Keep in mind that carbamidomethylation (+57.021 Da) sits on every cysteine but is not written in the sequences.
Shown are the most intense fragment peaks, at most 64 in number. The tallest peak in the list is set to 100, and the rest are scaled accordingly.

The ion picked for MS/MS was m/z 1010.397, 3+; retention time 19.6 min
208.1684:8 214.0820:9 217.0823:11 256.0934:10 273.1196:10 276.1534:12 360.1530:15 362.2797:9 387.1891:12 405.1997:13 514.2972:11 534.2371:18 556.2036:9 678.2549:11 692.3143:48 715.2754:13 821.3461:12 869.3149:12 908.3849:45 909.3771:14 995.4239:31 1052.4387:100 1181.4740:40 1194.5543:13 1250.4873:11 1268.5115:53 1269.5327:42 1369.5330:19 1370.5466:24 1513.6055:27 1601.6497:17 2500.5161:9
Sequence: SGQSGSSSSSSSSDNSSGSTSEGSSEGTEEEK [very likely]
Mods: none | Formula: C110H177N35O65 | Explained intensity: 74% | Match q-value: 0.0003 | Protein: HSP70-2 (RvY_04263-1, A0A1D1UUL7) | Residues: 651-682 | Species: Ramazzottius varieornatus | Observed mass: 3028.169 Da | Order not shown by the fragments: S1-Q3, G5-S17, G18-S19, G27-T28, E31-K32
Marked peaks:
1052.4387	y10
1268.5115	y12
692.3143	y6
908.3849	y8
1181.4740	y11
995.4239	y9
1513.6055	y15
1370.5466	y13 M+1
1369.5330	y13
534.2371	y4
360.1530	b4
405.1997	y3
821.3461	y7
276.1534	y2
387.1891	y3-H2O
217.0823	internal SE
1250.4873	y12-H2O
273.1196	b3
256.0934	b3-NH3

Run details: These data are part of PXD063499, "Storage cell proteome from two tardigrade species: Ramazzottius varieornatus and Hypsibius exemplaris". The study's record names Ramazzottius varieornatus and Hypsibius exemplaris. Recorded for this sample: material: storage cells; treatment: starved 48 h. Digested with trypsin. These are HCD spectra acquired on Orbitrap Exploris 480.